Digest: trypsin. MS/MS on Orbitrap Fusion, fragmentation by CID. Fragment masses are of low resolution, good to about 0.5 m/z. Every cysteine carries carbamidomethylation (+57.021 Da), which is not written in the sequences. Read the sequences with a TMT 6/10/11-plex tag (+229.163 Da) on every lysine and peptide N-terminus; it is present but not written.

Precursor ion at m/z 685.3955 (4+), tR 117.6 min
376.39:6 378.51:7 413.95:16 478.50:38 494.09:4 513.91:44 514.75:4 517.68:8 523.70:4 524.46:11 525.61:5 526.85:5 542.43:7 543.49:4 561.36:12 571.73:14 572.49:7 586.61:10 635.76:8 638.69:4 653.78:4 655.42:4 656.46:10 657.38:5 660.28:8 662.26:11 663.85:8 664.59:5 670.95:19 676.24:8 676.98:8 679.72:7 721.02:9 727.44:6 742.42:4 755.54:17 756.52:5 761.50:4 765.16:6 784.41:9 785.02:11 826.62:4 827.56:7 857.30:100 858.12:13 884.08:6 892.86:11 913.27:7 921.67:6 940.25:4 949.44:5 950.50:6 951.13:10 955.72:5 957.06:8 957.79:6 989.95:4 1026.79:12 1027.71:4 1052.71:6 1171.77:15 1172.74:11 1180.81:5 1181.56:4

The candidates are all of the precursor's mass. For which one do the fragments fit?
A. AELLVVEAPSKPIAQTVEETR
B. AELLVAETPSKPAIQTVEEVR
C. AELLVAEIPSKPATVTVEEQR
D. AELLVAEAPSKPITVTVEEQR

D, which is AELLVAEAPSKPITVTVEEQR.

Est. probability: 0.99
Fragment matches: 561.36 = y4, 761.50 = y6, 1171.77 = y10, 586.61 = y10++, 857.30 = y13++, 571.73 = y13+++, 892.86 = y14++, 957.06 = y15++, 662.26 = y16+++, 656.46 = b4, 755.54 = b5, 826.62 = b6, 413.95 = b6++, 955.72 = b7, 478.50 = b7++, 1026.79 = b8, 513.91 = b8++, 784.41 = b11++, 940.25 = b14++, 657.38 = b4 iso1, 756.52 = b5 iso1, 1027.71 = b8 iso1, 1172.74 = y10 iso1